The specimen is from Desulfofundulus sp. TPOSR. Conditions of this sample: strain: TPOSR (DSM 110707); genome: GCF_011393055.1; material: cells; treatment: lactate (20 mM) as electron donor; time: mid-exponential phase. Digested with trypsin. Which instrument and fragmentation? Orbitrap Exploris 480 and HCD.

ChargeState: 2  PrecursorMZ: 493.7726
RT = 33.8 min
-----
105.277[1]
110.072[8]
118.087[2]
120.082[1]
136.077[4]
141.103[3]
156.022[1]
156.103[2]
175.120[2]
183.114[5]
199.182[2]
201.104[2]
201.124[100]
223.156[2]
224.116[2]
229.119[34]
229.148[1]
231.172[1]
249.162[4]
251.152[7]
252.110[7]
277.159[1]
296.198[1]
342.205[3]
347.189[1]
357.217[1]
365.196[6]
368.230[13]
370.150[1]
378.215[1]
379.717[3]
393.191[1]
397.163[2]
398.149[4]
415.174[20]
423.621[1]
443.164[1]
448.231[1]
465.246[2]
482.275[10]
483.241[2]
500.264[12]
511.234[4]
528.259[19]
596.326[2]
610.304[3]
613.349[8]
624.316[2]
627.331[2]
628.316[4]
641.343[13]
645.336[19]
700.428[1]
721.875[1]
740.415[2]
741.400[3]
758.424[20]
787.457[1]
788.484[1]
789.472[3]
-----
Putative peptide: DLLYNHLV - confident
PTMs: none
Molecular formula: C46H71N11O13
Calculated monoisotopic mass: 985.5233 Da
Share of listed intensity explained: 75%
Backbone bonds with an ion: 6 of 7
Measured neutral mass: 985.531 Da
Peptide ends: one end was not made by the enzyme
Residues the ladder does not order: D1-L2
Annotation: 110.072 (imm H); 118.087 (y1); 136.077 (imm Y); 201.124 (a2); 223.156 (int(HL-CO)); 224.116 (int(NH-CO)); 229.119 (b2); 231.172 (y2); 251.152 (int(HL)); 252.110 (int(NH)); 342.205 (b3); 365.196 (int(NHL)); 368.230 (y3); 379.717 (y6²⁺); 415.174 (int(YNH)); 465.246 (y4-NH3); 482.275 (y4); 528.259 (int(LYNH)); 628.316 (y5-NH3); 645.336 (y5); 741.400 (y6-NH3); 758.424 (y6)